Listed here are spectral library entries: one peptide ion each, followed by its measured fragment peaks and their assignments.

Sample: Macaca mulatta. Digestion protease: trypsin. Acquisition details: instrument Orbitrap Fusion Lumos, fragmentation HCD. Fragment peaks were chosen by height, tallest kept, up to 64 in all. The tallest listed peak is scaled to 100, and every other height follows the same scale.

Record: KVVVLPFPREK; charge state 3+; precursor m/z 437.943
[120.080,9] Imm-F
[129.102,32] y1-H2O
[130.050,2]
[130.086,2] y1-NH3
[136.076,2]
[147.112,3] y1
[171.149,12] internal-VV-CO
[178.212,8]
[183.149,14]
[185.165,3]
[197.164,6]
[199.144,23] internal-VV
[200.144,2]
[210.160,2] b2-H2O
[211.144,5] b2-NH3
[217.133,13] internal-PF-CO
[226.082,12]
[227.066,4]
[228.171,2] b2
[240.134,8]
[243.133,3]
[244.093,6]
[245.128,5] internal-PF
[254.161,4] internal-PR
[258.145,3] y2-H2O
[261.090,2]
[265.158,6] y4^2+
[272.172,3]
[298.212,9] internal-VVV
[310.212,5] b3-NH3
[312.228,4] internal-VVL
[313.260,2]
[327.238,5] b3
[351.166,4]
[369.177,8]
[387.219,19] y6^2+
[398.313,6] a4
[401.214,13]
[409.282,9] b4-NH3
[426.308,28] b4
[432.263,5]
[440.323,3]
[443.762,7] y7^2+
[480.210,3]
[482.266,2]
[500.217,9]
[511.299,3] y4-H2O
[511.398,9] a5
[512.283,7] y4-NH3
[518.232,3]
[522.366,13] b5-NH3
[529.310,100] y4
[539.392,54] b5
[542.830,3] y9^2+
[585.304,4]
[613.301,6]
[636.444,4] b6
[645.337,7]
[646.330,4]
[676.379,21] y5
[756.402,3] y6-NH3
[773.431,79] y6
[886.514,10] y7
[985.583,5] y8
P(correct): 99%

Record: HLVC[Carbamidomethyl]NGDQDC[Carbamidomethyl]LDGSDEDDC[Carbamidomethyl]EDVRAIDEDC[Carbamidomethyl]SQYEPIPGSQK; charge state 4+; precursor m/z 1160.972
[168.065,4]
[178.201,6]
[178.221,11]
[183.149,6] internal-PI-CO
[204.086,8]
[211.144,3] internal-PI
[216.096,3]
[223.155,4] a2
[242.111,2]
[251.150,8] b2
[276.064,3] internal-DC[Carbamidomethyl]
[290.088,2]
[293.113,4] internal-YE
[332.209,5] b3-H2O
[350.219,7] b3
[352.164,3]
[366.140,4]
[370.173,5] internal-PGSQ
[388.180,4]
[390.162,4] b7-NH3^2+
[398.677,2] b7^2+
[419.226,3] y4
[498.268,9] y5-H2O
[499.258,2] y5-NH3
[510.252,4] b4
[516.278,100] y5
[624.293,4] b5
[681.317,3] b6
[726.416,33] y7
[779.307,2] b7-NH3
[796.345,10] b7
[837.447,5] y8-H2O
[855.459,10] y8
[924.401,6] b8
[1018.525,13] y9
[1022.410,3] b9-NH3
[1039.429,14] b9
[1089.493,2]
[1108.451,4]
[1146.569,2] y10
[1199.457,8] b10
[1204.491,2]
[1233.627,3] y11
[1234.609,2]
[1284.548,3] a11
[1299.571,2]
[1312.545,6] b11
[1353.040,2]
[1356.108,2]
[1356.570,2]
[1389.036,3]
[1414.105,2]
[1427.575,11] b12
[1429.594,3]
[1436.586,2]
[1445.060,4] b25^2+
[1478.629,3]
[1502.637,3]
[1503.092,4]
[1608.656,4]
[1625.130,4]
[1625.599,2]
[1665.673,4]
[1739.646,3] b30-NH3^2+
P(correct): 99%

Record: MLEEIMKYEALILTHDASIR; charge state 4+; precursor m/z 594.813
[169.133,3]
[172.116,20]
[175.119,5] y1
[178.210,14]
[215.140,6] internal-LT
[217.137,100] a2
[241.082,3] internal-EE-H2O
[243.135,9] internal-LE
[245.132,23] b2
[259.093,14] internal-EE
[260.144,5] internal-MK
[293.115,3] internal-YE
[349.684,20] y6^2+
[354.165,4] internal-LEE-H2O
[364.153,4] internal-YEA
[372.177,16] internal-LEE
[374.176,6] b3
[400.207,15] y7^2+
[446.273,14] y4
[456.749,13] y8^2+
[477.231,3] internal-YEAL
[503.219,7] b4
[513.291,13] y9^2+
[543.970,4] y14^3+
[561.299,19] y5
[569.833,6] y10^2+
[582.814,3]
[583.061,3]
[587.649,5] y15^3+
[605.347,12] y11^2+
[616.303,3] b5
[625.347,8] y16^3+
[660.873,3] y12-H2O^2+
[662.353,6]
[668.359,11] y17^3+
[669.871,10] y12^2+
[675.402,5]
[698.358,32] y6
[705.370,22]
[711.373,39] y18^3+
[711.575,3]
[736.371,3]
[749.069,27] y19^3+
[751.405,21] y13^2+
[788.488,4]
[799.404,43] y7
[815.451,19] y14^2+
[849.437,3]
[880.971,12] y15^2+
[912.488,38] y8
[914.484,4]
[937.504,4] y16^2+
[978.488,3]
[994.452,4]
[995.441,4]
[1002.033,3] y17^2+
[1025.570,13] y9
[1089.527,4]
[1107.535,14]
[1202.618,3]
[1209.699,3] y11
[1220.623,9]
[1222.648,3]
[1334.702,3]
P(correct): 99%

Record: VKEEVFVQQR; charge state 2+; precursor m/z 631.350
[126.127,9]
[129.102,58]
[154.123,7]
[175.119,34] y1
[178.204,11]
[178.224,7]
[183.149,29]
[198.124,5]
[211.144,52] b2-NH3
[226.118,14]
[228.171,18] b2
[286.141,5]
[311.209,16]
[339.203,65] b3-H2O
[357.214,8] b3
[389.183,6]
[431.237,7] y3
[462.749,3]
[474.276,15] internal-VFVQ
[486.258,6] b4
[502.268,27]
[517.277,4]
[517.771,8] y8^2+
[530.306,8] y4
[555.328,3]
[565.800,5]
[566.298,16]
[572.353,32]
[573.365,8]
[574.809,100]
[581.816,18] y9^2+
[585.312,13]
[594.006,3]
[594.327,3]
[602.329,3]
[603.318,17]
[604.314,6]
[613.348,3]
[613.831,5]
[620.672,4]
[622.345,23] prec-H2O^2+
[622.841,52] prec-NH3^2+
[626.016,6]
[626.346,4]
[654.332,6]
[659.386,47]
[672.341,8]
[677.375,28] y5
[690.344,4]
[760.434,79]
[776.444,17] y6
[841.981,16]
[860.322,3]
[890.446,3]
[905.487,28] y7
[923.498,87]
[936.536,5]
[958.523,3]
[1016.520,8] y8-H2O
[1031.852,3]
[1034.531,78] y8
[1051.557,63]
[1073.631,5]
[1108.585,12]
P(correct): 99%